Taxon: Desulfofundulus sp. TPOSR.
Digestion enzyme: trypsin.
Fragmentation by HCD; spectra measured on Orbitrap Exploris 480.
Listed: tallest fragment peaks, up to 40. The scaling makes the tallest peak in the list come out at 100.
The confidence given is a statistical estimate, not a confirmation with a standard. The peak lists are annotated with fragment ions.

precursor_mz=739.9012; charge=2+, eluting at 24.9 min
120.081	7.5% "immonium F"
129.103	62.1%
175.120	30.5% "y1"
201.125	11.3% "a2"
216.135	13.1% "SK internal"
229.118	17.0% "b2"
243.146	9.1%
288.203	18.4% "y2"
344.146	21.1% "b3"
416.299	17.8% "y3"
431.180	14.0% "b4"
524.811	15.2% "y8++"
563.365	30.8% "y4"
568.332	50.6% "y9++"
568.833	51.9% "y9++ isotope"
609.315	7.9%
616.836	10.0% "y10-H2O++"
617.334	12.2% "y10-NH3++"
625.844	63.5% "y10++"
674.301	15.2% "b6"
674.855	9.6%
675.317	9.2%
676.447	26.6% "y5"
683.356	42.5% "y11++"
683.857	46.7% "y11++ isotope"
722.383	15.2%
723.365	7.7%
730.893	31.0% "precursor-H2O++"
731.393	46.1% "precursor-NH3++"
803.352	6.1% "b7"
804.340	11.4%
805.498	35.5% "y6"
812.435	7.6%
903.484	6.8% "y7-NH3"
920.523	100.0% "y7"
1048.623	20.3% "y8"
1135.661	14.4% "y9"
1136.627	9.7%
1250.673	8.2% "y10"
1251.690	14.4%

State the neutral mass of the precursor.
Computed: 1477.788 Da. Method: (m/z − 1.00728) × 2.

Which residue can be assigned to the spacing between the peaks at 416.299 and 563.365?
The residue mass of phenylalanine (F) is 147.068, which matches the gap of 147.066.

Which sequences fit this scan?
LDDSKDELFKLR
Confidence: 99%

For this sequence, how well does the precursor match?
Since the calculated m/z is 739.8961, the error works out to +6.9 ppm.